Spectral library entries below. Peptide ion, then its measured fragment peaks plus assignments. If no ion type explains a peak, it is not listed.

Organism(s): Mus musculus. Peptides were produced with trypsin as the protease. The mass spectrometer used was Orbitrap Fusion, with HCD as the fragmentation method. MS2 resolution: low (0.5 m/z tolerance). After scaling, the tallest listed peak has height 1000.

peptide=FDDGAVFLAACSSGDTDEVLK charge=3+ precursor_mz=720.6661
129.10[313] (y1-H2O),147.10[333] (y1),235.06[163] (a2),260.14[313] (y2),263.13[190] (b2),359.16[312] (y3),378.21[124] (b3),433.34[346] (b8 2+),468.95[323] (b9 2+),488.29[268] (y4)
504.40[117] (b10 2+),506.31[181] (b5),587.24[204] (b6-H2O),603.39[179] (y5),605.24[467] (b6),606.33[136] (b6 iso1),704.42[377] (y6),705.40[182] (y6 iso1),752.40[553] (b7),753.32[215] (b7 iso1)
819.44[273] (y7),865.43[385] (b8),866.47[207] (b8 iso1),876.46[1000] (y8),877.49[431] (y8 iso1),918.40[115] (b9-H2O),936.42[255] (b9),937.43[154] (b9 iso1),963.53[586] (y9),964.44[285] (y9 iso1)
1050.56[446] (y10),1051.53[290] (y10 iso1),1153.51[537] (y11),1154.52[365] (y11 iso1),1224.55[310] (y12),1225.53[251] (y12 iso1),1295.61[153] (y13),1296.60[111] (y13 iso1)
Estimated confidence: very strong